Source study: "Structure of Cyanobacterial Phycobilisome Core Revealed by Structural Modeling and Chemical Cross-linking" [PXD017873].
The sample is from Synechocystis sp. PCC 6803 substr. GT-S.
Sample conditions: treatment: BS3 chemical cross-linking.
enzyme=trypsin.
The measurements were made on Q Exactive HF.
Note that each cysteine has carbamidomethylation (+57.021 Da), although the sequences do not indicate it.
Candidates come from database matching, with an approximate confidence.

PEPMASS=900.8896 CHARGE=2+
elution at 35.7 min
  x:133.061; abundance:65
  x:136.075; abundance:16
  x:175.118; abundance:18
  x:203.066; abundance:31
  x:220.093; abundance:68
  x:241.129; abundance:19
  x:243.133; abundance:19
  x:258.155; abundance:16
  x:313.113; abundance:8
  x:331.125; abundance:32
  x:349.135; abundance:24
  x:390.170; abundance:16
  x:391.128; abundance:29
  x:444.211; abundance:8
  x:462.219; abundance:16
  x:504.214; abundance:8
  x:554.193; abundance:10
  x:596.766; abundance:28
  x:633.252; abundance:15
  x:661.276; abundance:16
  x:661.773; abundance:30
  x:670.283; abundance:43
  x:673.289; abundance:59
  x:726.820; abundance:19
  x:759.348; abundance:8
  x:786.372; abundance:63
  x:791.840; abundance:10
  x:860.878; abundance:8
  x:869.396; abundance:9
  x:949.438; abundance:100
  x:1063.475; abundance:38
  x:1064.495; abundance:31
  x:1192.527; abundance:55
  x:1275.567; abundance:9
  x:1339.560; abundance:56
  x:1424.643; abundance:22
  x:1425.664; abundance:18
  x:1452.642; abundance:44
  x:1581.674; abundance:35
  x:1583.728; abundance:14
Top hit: TREGNDLYNEM(+15.99)IESN
Confidence: 0.99
Other candidates: nothing close
Mods: oxidation on M11
Share of listed intensity explained: 91%
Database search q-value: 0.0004
Protein match: ATP synthase subunit beta (atpD, P26527)
Species: Synechocystis sp.
Observed mass: 1799.765 Da
Peptide ends: one end was not made by the enzyme
Fragment ions: 133.061 y1, 136.075 immonium Y, 203.066 y2-NH3, 220.093 y2, 241.129 b2-NH3, 243.133 internal IE, 258.155 b2, 331.125 y3-H2O, 349.135 y3, 390.170 internal EM(+15.99)I, 391.128 internal NEM(+15.99), 444.211 y4-H2O, 462.219 y4, 504.214 internal NEM(+15.99)I, 554.193 internal YNEM(+15.99), 596.766 b10²⁺, 661.276 b11-H2O²⁺, 661.773 b11-NH3²⁺, 670.283 b11²⁺, 673.289 b6, 726.820 b12²⁺, 786.372 b7, 949.438 b8, 1063.475 b9, 1064.495 y9-CH4SO, 1192.527 b10, 1275.567 b11-CH4SO, 1339.560 b11, 1424.643 a12, 1452.642 b12, 1581.674 b13